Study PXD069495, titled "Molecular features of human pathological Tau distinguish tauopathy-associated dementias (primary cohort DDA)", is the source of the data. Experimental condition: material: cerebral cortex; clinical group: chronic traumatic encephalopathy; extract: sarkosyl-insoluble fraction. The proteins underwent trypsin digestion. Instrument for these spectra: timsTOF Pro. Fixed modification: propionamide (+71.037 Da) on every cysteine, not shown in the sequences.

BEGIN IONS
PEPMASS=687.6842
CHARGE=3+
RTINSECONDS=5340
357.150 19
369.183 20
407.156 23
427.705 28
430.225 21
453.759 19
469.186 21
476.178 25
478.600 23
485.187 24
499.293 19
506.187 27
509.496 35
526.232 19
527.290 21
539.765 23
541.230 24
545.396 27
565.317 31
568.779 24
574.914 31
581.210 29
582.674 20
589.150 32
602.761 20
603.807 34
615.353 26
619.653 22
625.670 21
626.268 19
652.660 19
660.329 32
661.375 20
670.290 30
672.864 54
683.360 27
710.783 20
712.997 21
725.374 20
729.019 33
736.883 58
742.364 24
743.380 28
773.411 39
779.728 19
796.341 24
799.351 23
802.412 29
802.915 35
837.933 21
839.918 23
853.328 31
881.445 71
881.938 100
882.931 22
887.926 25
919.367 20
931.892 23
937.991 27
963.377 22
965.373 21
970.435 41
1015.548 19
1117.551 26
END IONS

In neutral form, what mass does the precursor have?
2060.031 Da = 3 × (m/z − 1.00728).

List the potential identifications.
ADISAMQDTINKLENELR (prob. 99%)

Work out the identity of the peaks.
660.329 y5, 773.411 y6, 1015.548 y8, 615.353 y10(2+), 672.864 y11(2+), 736.883 y12(2+), 802.412 y13(2+), 837.933 y14(2+), 881.445 y15(2+), 937.991 y16(2+), 369.183 b4-H2O, 476.178 int MQDT, 802.915 y13(2+) isotope

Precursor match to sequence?
Calc. m/z 687.6809, error +4.8 ppm.